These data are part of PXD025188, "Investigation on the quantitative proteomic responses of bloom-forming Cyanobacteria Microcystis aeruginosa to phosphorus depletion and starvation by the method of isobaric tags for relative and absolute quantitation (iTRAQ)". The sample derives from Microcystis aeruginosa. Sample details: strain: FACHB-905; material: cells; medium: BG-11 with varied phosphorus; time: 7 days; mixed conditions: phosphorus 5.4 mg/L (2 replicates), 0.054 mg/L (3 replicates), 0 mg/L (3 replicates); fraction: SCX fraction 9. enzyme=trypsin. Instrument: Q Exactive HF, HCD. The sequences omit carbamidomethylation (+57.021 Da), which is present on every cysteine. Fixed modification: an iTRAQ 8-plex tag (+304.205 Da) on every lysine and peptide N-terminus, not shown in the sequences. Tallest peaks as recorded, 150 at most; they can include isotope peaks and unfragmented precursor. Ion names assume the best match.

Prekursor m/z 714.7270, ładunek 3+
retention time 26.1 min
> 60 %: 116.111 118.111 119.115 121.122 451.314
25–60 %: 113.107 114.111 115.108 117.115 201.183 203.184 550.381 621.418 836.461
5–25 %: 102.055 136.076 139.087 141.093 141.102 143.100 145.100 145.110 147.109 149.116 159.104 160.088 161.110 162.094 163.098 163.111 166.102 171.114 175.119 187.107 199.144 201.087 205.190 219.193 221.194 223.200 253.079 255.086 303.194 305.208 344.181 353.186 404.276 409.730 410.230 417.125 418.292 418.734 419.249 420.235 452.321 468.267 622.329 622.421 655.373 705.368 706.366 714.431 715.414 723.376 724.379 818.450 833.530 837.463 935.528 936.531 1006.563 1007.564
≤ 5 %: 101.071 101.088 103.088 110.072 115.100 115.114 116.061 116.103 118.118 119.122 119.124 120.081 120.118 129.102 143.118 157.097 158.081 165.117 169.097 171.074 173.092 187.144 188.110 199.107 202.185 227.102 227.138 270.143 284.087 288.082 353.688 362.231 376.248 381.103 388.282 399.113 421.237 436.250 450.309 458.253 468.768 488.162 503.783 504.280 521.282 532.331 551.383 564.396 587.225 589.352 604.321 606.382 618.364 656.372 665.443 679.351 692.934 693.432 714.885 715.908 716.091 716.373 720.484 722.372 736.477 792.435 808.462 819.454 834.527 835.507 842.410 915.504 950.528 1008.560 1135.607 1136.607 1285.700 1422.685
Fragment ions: y1 (451.314), y2 (550.381), y3 (621.418), y4 (720.484), y5 (835.507), y9^2 (604.321), b1 (420.235), b2 (521.282), b3 (622.329), b4 (723.376), b5 (836.461), b6 (935.528), b7 (1006.563), b8 (1135.607), b11 (1422.685), b4-H2O (705.368), b5-H2O (818.450), a5 (808.462), GN(deam)D internal (288.082), E immonium (102.055), cleaved tag (305.208), tag reporter (113.107), tag reporter (114.111), tag reporter (115.108), tag reporter (115.114), tag reporter (116.103), tag reporter (116.111), tag reporter (117.115), tag reporter (118.111), tag reporter (118.118), tag reporter (119.115), tag reporter (119.122), tag reporter (120.118), tag reporter (121.122), b1 iso1 (421.237), y1 iso1 (452.321), y2 iso1 (551.383), y3 iso1 (622.421), b4-H2O iso1 (706.366), b4 iso1 (724.379), b5-H2O iso1 (819.454), b5 iso1 (837.463), b6 iso1 (936.531), b7 iso1 (1007.564), b7 iso2 (1008.560), b8 iso1 (1136.607)
Potential peptides: {"DTTTIVAEGN(deam)DVAVK": 0.98}
Modifications: deamidation on N10; Monoisotopic mass: 2141.1677 Da; Precursor error: -4.0 ppm; Cleavages seen: 13 of 14; Organism: Microcystis aeruginosa